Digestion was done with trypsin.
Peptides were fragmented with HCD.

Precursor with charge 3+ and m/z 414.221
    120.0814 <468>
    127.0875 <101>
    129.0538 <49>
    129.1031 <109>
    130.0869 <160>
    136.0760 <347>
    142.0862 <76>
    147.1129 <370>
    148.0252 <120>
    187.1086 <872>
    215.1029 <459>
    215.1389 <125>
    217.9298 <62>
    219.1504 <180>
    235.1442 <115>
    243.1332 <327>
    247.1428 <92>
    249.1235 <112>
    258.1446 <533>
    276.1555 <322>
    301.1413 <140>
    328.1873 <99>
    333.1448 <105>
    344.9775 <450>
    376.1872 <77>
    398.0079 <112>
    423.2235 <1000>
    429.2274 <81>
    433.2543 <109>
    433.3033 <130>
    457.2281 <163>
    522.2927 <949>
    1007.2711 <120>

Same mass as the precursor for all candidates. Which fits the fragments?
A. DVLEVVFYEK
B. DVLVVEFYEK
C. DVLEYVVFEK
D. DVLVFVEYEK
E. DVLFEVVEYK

Selected: C, DVLEYVVFEK. b and y ions matched to peaks: 5 for A, 5 for B, 7 for C, 5 for D and 4 for E.

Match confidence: almost certain
Explained peaks: 147.1129 -> y(1), 276.1555 -> y(2), 423.2235 -> y(3), 522.2927 -> y(4), 215.1029 -> b(2), 328.1873 -> b(3), 457.2281 -> b(4), 129.1031 -> y(1)-H2O, 130.0869 -> y(1)-NH3, 258.1446 -> y(2)-H2O, 187.1086 -> a(2), 215.1389 -> internal LE-CO, 219.1504 -> internal VF-CO, 243.1332 -> internal LE, 247.1428 -> internal VF, 376.1872 -> internal VFE, 120.0814 -> imm(F), 136.0760 -> imm(Y)